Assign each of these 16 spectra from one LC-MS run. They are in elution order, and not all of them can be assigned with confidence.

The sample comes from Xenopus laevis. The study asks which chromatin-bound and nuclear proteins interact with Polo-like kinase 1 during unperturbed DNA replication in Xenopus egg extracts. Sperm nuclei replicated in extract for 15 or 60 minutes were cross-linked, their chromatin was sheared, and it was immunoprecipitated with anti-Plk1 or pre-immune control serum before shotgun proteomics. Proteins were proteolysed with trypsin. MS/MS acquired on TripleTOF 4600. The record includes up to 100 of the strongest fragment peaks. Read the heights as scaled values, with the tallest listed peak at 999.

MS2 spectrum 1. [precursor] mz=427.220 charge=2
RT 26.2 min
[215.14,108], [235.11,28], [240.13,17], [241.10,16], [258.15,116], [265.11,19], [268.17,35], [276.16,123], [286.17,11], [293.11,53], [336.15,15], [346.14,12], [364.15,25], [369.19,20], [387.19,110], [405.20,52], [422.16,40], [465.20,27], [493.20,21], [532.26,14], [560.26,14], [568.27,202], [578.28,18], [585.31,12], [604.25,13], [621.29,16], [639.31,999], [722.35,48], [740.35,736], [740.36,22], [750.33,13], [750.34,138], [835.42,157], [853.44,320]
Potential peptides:
* LTAYEEK: 99%
Modified residues: none; Elemental formula: C38H60N8O14; Order not shown by the fragments: E6-K7
Fragment annotation: {"b2": 215.14, "internal AY": 235.11, "y2-H2O": 258.15, "b3-H2O": 268.17, "y2": 276.16, "b3": 286.17, "internal YE": 293.11, "internal AYE-H2O": 346.14, "internal AYE": 364.15, "y3-H2O": 387.19, "y3": 405.20, "internal YEE": 422.16, "internal TAYE": 465.20, "internal AYEE": 493.20, "y4": 568.27, "b5": 578.28, "y5-H2O": 621.29, "y5": 639.31, "y6-H2O": 722.35, "y6": 740.35, "parent": 853.44}

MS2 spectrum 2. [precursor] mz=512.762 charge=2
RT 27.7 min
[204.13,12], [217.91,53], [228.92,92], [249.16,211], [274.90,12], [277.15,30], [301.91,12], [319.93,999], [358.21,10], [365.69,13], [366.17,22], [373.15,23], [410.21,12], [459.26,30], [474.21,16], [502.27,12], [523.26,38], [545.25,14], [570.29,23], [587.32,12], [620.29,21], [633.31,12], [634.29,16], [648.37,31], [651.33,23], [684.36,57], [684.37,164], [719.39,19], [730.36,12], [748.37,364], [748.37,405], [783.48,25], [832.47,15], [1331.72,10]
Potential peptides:
* YIPQM[Oxidation]TAGK: 90%
Modified residues: oxidation on M5; Elemental formula: C45H73N11O14S; Organism: Xenopus laevis; Order not shown by the fragments: Y1-I2, P3-Q4, M5-A7, G8-K9
Fragment annotation: {"y2": 204.13, "a2": 249.16, "b2": 277.15, "y4-H2O": 358.21, "y7-NH3(2+)": 366.17, "internal PQM[Oxidation]": 373.15, "b4": 502.27, "y5": 523.26, "y6-H2O": 633.31, "y6-NH3": 634.29, "y7-CH4SO": 684.37, "y7-H2O": 730.36, "y7": 748.37}

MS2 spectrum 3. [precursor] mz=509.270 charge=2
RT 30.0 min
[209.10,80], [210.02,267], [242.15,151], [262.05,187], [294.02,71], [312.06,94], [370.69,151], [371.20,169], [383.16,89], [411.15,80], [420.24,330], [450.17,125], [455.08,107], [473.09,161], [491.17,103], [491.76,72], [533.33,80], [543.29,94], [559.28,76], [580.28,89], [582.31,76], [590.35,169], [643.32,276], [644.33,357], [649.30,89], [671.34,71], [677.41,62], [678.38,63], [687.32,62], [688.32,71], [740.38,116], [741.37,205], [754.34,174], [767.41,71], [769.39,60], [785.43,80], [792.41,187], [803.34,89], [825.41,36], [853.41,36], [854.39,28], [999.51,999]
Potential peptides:
* QPDSGISSVK: 90%
Modified residues: none; Elemental formula: C42H72N12O17; Organism: Xenopus laevis; Order not shown by the fragments: Q1-P2, D3-S4, S7-K10
Fragment annotation: {"b4-NH3": 411.15, "y4": 420.24, "y5": 533.33, "b6-H2O": 580.28, "y6": 590.35, "b8-H2O": 754.34, "y8": 792.41, "b9-H2O": 853.41, "b9-NH3": 854.39}

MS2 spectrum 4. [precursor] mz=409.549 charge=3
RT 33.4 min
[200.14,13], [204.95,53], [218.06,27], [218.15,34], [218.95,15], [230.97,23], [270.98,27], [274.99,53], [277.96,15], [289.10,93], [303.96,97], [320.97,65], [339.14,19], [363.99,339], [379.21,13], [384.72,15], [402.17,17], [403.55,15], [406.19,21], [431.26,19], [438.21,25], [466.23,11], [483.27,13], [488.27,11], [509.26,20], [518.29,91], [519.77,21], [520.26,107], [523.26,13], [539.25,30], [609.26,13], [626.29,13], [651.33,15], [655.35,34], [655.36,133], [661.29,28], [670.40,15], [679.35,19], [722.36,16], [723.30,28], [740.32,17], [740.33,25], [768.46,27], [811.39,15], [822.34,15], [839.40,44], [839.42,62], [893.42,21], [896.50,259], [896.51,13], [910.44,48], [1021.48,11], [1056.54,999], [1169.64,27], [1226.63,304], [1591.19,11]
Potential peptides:
* GLC[Carbamidomethyl]GAIHSNVAK: 99%
Modified residues: carbamidomethylation on C3; Elemental formula: C51H87N17O16S; Order not shown by the fragments: G1-L2, G4-A5, N9-V10, A11-K12
Fragment annotation: {"y2-H2O": 200.14, "internal C[Carbamidomethyl]G": 218.06, "y2": 218.15, "internal C[Carbamidomethyl]GA": 289.10, "internal GAIH": 379.21, "y7(2+)": 384.72, "parent-H2O(3+)": 403.55, "y4": 431.26, "internal HSNV": 438.21, "y5": 518.29, "y10-H2O(2+)": 519.77, "y10-NH3(2+)": 520.26, "y6": 655.35, "y9": 896.50, "y10": 1056.54, "parent": 1226.63}

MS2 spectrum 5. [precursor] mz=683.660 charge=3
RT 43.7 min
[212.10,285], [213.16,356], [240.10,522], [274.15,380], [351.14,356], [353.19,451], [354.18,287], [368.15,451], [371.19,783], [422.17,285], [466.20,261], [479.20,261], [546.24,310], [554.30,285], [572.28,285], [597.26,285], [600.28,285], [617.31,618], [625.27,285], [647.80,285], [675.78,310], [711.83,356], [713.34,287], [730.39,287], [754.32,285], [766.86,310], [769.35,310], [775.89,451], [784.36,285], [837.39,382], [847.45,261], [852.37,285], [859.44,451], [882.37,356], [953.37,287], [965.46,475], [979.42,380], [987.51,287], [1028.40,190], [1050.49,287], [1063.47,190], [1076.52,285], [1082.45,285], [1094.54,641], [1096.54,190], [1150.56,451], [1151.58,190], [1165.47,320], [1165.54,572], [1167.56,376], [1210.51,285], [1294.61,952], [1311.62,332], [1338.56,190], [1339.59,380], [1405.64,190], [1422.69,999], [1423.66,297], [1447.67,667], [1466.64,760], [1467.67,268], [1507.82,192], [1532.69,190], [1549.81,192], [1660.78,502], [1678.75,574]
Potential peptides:
* LVTEEQHQEAEQQQPSPA: 90%
Modified residues: none; Elemental formula: C85H133N25O34; Order not shown by the fragments: L1-V2, T3-Q8, E9-A10, P15-A18
Fragment annotation: {"b2": 213.16, "y4-H2O": 353.19, "y4": 371.19, "b11(2+)": 647.80, "b12(2+)": 711.83, "b13-H2O(2+)": 766.86, "b8": 965.46, "b10": 1165.54, "b11": 1294.61, "b12-NH3": 1405.64, "b13-H2O": 1532.69, "b14-H2O": 1660.78, "b14": 1678.75}

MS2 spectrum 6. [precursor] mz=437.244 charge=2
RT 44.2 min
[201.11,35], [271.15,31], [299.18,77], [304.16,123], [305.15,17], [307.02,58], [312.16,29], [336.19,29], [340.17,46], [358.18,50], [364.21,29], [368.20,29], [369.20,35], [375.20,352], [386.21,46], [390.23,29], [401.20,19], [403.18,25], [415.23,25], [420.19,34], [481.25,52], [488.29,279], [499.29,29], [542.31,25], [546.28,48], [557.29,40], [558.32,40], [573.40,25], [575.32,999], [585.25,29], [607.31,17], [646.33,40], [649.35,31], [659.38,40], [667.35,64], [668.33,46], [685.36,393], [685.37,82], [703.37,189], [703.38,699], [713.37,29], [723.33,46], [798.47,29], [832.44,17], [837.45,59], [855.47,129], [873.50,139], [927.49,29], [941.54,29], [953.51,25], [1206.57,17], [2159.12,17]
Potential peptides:
* GLQSLAER: 99%
Modified residues: none; Elemental formula: C36H64N12O13; Order not shown by the fragments: G1-L2, E7-R8
Fragment annotation: {"b3": 299.18, "y2": 304.16, "y3-NH3": 358.18, "b4-H2O": 368.20, "y3": 375.20, "b4": 386.21, "y4": 488.29, "b5": 499.29, "y5": 575.32, "y6-H2O": 685.36, "y6": 703.37}

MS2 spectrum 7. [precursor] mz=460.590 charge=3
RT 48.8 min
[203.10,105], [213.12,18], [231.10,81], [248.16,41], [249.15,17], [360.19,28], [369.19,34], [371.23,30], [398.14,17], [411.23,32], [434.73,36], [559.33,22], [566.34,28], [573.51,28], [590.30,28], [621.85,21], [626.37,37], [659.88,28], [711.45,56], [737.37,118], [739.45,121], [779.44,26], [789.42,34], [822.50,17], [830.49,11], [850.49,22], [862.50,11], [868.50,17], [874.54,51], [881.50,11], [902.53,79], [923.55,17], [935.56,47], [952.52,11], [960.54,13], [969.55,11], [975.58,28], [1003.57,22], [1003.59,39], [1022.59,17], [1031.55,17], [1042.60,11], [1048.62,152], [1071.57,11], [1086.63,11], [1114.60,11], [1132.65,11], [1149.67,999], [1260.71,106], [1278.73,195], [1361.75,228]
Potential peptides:
* TETIRPASIYTK: 90%
Modified residues: none; Elemental formula: C61H102N16O20; Organism: Xenopus laevis; Order not shown by the fragments: I4-R5, P6-I9, T11-K12
Fragment annotation: {"a2": 203.10, "b2": 231.10, "y2": 248.16, "y3": 411.23, "y10-H2O(2+)": 566.34, "y7": 779.44, "b9-NH3": 952.52, "b9": 969.55, "y9": 1048.62, "b10-H2O": 1114.60, "y10-NH3": 1132.65, "y10": 1149.67, "y11-H2O": 1260.71, "y11": 1278.73}

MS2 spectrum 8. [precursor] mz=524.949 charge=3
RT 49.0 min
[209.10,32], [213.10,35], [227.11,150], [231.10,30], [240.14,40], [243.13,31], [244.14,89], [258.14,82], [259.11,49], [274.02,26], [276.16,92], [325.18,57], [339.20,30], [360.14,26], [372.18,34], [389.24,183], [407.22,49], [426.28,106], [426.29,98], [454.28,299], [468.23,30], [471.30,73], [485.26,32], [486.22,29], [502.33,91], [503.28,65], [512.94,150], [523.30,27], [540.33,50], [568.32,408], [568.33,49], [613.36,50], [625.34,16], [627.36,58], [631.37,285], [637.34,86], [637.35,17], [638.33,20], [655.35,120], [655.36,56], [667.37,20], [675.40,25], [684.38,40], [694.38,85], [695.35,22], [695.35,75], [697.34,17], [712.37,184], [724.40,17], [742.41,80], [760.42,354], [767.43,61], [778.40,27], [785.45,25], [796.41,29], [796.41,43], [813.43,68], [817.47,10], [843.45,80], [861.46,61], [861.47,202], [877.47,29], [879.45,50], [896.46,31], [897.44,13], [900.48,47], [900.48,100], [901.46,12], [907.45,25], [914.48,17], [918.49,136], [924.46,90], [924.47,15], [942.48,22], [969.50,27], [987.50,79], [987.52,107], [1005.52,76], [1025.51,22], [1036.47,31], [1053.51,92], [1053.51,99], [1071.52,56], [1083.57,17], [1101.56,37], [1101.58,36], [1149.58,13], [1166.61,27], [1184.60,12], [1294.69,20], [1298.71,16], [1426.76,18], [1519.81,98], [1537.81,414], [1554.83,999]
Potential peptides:
* SRPINSGTEEILEK: 99%
Modified residues: none; Elemental formula: C66H113N19O25; Order not shown by the fragments: S1-R2, P3-I4, E13-K14
Fragment annotation: {"b2-NH3": 227.11, "internal TE": 231.10, "b2": 244.14, "y2-H2O": 258.14, "y2": 276.16, "internal EEI": 372.18, "y3": 389.24, "b8(2+)": 407.22, "a4": 426.29, "b4": 454.28, "internal EEIL": 485.26, "y4": 502.33, "a5": 540.33, "b5": 568.32, "y5-H2O": 613.36, "a6": 627.36, "y5": 631.37, "b6-H2O": 637.34, "b6-NH3": 638.33, "b6": 655.35, "a7": 684.38, "b7-H2O": 694.38, "b7-NH3": 695.35, "b7": 712.37, "y6-H2O": 742.41, "y6": 760.42, "b8-NH3": 796.41, "b8": 813.43, "y7-H2O": 843.45, "y7": 861.46, "y8-H2O": 900.48, "y8-NH3": 901.46, "a9": 914.48, "y8": 918.49, "b9-H2O": 924.46, "b9": 942.48, "y9-H2O": 987.50, "y9": 1005.52, "b10-H2O": 1053.51, "b10": 1071.52, "y10-H2O": 1101.56, "b11-H2O": 1166.61, "b11": 1184.60}

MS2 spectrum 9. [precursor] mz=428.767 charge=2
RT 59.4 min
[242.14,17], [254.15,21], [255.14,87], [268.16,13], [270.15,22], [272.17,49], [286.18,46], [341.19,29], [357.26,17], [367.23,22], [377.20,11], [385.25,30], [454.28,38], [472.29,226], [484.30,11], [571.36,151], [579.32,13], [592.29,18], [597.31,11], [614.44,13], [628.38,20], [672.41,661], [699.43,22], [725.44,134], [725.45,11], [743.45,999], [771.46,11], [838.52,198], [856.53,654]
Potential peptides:
* LTAVVTPR: 70%
Fragment annotation: {"y2-NH3": 255.14, "y2": 272.17, "b3": 286.18, "b4-H2O": 367.23, "b4": 385.25, "y4-H2O": 454.28, "y4": 472.29, "y5": 571.36, "y7-H2O": 725.44, "y7": 743.45, "parent": 856.53}

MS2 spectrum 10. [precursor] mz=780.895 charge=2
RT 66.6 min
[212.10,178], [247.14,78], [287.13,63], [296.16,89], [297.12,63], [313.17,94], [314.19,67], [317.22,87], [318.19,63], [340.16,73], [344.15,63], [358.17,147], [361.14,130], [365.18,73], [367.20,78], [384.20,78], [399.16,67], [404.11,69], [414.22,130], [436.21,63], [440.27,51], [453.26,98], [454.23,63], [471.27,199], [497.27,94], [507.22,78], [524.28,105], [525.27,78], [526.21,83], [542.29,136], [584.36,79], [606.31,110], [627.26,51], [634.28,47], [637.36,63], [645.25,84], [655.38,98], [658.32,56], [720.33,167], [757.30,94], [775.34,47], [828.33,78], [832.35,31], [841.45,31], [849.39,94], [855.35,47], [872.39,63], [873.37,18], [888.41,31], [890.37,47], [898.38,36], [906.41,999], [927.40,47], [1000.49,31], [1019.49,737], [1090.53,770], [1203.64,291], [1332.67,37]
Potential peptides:
* ASAQLALGENC[Carbamidomethyl]EAVK: 99%
Modified residues: carbamidomethylation on C11; Elemental formula: C64H109N19O24S; Order not shown by the fragments: A1-Q4, N10-E12, A13-K15
Fragment annotation: {"y3": 317.22, "b4-H2O": 340.16, "b4": 358.17, "b5-NH3": 454.23, "b5": 471.27, "b6-H2O": 524.28, "b6-NH3": 525.27, "b6": 542.29, "b7-H2O": 637.36, "b7": 655.38, "y6": 720.33, "y7-NH3": 832.35, "b9": 841.45, "y7": 849.39, "y8-H2O": 888.41, "y8": 906.41, "y9": 1019.49, "y10": 1090.53}

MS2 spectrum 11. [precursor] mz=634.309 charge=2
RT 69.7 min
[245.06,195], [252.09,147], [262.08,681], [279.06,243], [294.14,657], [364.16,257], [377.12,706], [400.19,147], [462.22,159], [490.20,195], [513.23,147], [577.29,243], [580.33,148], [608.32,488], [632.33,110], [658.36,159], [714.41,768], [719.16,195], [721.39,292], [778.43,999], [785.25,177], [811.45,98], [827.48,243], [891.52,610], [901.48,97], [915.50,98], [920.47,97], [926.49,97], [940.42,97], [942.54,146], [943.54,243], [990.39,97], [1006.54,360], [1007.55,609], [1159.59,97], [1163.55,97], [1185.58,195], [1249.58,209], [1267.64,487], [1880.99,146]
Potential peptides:
* NM[Oxidation]DIGLNSIM[Oxidation]K: 99%
Modified residues: oxidation on M2 and oxidation on M10; Elemental formula: C51H90N14O19S2; Organism: Xenopus laevis; Order not shown by the fragments: L6-I9, M10-K11
Fragment annotation: {"b2-NH3": 245.06, "b2": 262.08, "y2": 294.14, "b3": 377.12, "b4": 490.20, "y10(2+)": 577.29, "y7-CH4SO": 714.41, "y6": 721.39, "y7": 778.43, "y9": 1006.54}

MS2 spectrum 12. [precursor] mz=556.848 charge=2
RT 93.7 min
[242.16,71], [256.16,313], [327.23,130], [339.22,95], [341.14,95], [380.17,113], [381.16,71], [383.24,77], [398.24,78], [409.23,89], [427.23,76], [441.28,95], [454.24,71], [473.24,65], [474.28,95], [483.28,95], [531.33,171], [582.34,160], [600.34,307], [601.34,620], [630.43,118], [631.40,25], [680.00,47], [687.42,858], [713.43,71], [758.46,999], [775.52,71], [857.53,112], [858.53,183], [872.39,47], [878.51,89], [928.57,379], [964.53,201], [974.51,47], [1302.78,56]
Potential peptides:
* ALAVAGVGSIVR: 90%
Modified residues: none; Elemental formula: C49H89N15O14; Order not shown by the fragments: A1-L2, G6-V7, G8-R12
Fragment annotation: {"b3": 256.16, "y5": 531.33, "y7": 687.42, "y8": 758.46, "y9": 857.53, "y10": 928.57}

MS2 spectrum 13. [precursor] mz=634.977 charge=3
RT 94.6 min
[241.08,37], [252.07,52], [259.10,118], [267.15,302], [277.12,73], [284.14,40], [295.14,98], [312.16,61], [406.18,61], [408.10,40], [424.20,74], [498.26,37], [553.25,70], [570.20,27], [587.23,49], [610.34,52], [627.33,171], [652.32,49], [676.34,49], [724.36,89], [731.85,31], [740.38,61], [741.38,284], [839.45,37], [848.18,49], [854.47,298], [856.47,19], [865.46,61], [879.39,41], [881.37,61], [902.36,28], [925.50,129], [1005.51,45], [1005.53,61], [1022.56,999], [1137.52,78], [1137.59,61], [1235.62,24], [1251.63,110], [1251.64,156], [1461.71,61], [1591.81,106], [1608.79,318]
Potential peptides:
* FFEEVNDPALNDSLHR: 90%
Modified residues: none; Elemental formula: C84H123N23O28; Organism: Xenopus laevis; Order not shown by the fragments: E4-V5, D12-R16
Fragment annotation: {"a2": 267.15, "y5": 627.33, "b5": 652.32, "y13(2+)": 740.38, "y6": 741.38, "y7": 854.47, "y8": 925.50, "y9-NH3": 1005.53, "y9": 1022.56, "y10": 1137.59, "y11": 1251.63, "y14": 1608.79}

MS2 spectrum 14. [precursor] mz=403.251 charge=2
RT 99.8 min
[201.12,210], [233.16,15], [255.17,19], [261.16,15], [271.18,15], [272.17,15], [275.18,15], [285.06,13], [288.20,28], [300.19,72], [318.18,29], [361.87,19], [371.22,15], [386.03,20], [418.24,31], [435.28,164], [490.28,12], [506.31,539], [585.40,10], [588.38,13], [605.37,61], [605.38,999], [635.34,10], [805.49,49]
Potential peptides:
* SLVAFLR: 98%
Modified residues: none; Elemental formula: C38H64N10O9; Order not shown by the fragments: S1-L2, L6-R7
Fragment annotation: {"b2": 201.12, "internal FL-CO": 233.16, "internal FL": 261.16, "y2-NH3": 271.18, "y2": 288.20, "b3": 300.19, "internal VAF": 318.18, "b4": 371.22, "y3-NH3": 418.24, "y3": 435.28, "y4": 506.31, "y5": 605.37, "parent": 805.49}

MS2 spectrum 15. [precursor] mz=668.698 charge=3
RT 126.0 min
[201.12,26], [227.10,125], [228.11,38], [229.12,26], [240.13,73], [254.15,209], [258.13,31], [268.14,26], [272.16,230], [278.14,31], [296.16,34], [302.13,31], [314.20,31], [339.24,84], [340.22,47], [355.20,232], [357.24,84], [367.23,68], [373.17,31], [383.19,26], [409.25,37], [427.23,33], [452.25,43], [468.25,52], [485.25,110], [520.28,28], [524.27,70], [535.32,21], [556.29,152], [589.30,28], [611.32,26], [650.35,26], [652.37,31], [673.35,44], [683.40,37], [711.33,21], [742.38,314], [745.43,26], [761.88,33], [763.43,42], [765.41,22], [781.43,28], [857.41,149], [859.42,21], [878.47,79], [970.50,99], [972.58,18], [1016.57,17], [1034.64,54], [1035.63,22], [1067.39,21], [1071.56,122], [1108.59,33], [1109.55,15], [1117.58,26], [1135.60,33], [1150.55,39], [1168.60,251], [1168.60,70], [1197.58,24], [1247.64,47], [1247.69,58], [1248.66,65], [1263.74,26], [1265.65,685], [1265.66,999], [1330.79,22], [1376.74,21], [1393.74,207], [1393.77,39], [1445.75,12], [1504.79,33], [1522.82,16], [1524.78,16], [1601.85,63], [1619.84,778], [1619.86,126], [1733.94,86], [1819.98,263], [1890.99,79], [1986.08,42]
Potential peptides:
* LASLPEKPPTIDWAFYR: 99%
Modified residues: none; Elemental formula: C96H142N22O25; Order not shown by the fragments: P5-E6, P9-T10, F15-R17
Fragment annotation: {"b3-H2O": 254.15, "b3": 272.16, "internal PPT": 296.16, "b4-H2O": 367.23, "internal PPTI": 409.25, "internal PEKP": 452.25, "y3": 485.25, "y4": 556.29, "y5": 742.38, "y6": 857.41, "y7": 970.50, "b10-H2O": 1016.57, "y9": 1168.60, "y10-H2O": 1247.64, "y10": 1265.65, "y11": 1393.74, "y12-H2O": 1504.79, "y13-H2O": 1601.85, "y13": 1619.84, "y15": 1819.98, "y16": 1890.99}

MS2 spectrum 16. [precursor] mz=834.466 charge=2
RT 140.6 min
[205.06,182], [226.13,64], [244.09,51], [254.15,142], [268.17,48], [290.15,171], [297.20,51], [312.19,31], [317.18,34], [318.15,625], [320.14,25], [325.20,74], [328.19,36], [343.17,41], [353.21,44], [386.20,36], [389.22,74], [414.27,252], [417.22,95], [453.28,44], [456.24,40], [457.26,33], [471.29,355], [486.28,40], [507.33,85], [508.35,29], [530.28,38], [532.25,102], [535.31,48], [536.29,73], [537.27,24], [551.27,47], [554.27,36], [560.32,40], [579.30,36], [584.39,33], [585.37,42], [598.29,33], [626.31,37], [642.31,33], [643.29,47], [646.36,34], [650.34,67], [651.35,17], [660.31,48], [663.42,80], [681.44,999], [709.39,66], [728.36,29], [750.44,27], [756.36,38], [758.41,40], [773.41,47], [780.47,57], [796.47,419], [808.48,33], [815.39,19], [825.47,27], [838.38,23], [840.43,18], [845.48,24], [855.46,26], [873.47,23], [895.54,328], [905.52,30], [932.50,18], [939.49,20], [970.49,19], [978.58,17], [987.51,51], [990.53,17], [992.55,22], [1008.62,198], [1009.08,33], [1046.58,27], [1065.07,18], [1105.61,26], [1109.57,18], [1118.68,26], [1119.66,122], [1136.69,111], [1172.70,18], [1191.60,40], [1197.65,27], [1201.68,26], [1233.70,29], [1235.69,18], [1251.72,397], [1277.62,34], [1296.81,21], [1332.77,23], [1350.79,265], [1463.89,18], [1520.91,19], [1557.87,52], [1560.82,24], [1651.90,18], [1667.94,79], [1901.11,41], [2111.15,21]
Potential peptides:
* M[Oxidation]GLVDQLVDPLGPGLK: 99%
Modified residues: oxidation on M1; Elemental formula: C74H126N18O23S; Order not shown by the fragments: P13-K16
Fragment annotation: {"b2": 205.06, "internal PLG": 268.17, "a3": 290.15, "b3": 318.15, "internal LVD": 328.19, "internal VDQ": 343.17, "y4": 414.27, "b4": 417.22, "y5": 471.29, "b5": 532.25, "y11-NH3(2+)": 560.32, "y6": 584.39, "b6-H2O": 642.31, "b6-NH3": 643.29, "b6": 660.31, "y7": 681.44, "b7-NH3": 756.36, "b7": 773.41, "y8": 796.47, "parent-H2O(2+)": 825.47, "b8-NH3": 855.46, "y9": 895.54, "b9": 987.51, "y10": 1008.62, "y11-H2O": 1118.68, "y11-NH3": 1119.66, "y11": 1136.69, "b11": 1197.65, "y12-H2O": 1233.70, "y12": 1251.72, "y13-H2O": 1332.77, "y13": 1350.79, "y14": 1463.89, "y15": 1520.91, "parent": 1667.94}